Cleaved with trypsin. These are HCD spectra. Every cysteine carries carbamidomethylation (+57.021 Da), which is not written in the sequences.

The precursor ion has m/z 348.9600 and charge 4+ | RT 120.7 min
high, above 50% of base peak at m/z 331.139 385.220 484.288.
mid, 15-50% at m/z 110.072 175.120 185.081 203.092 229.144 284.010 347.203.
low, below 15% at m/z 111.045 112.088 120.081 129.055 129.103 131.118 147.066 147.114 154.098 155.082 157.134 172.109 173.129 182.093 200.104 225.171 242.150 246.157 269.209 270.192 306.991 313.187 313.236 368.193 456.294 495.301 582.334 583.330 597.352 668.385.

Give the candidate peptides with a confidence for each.
1. RLDVLQAIHTAR, high

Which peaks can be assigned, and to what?
175.12,y1
246.16,y2
347.20,y3
597.35,y5
668.39,y6
270.19,b2
385.22,b3
484.29,b4
368.19,b3-NH3
456.29,a4
172.11,int. QA-CO
200.10,int. QA
242.15,int. LQ
313.19,int. LQA
110.07,imm. H
112.09,imm. R-NH3

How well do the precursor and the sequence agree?
theoretical_mz=348.9572; error=+8.0 ppm.

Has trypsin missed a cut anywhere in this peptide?
The number of missed sites is 1: after R1.

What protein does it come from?
Peroxisome assembly protein 26 (PEX26, Q7Z412), residues 192 to 203.

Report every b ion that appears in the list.
b2, b3 and b4.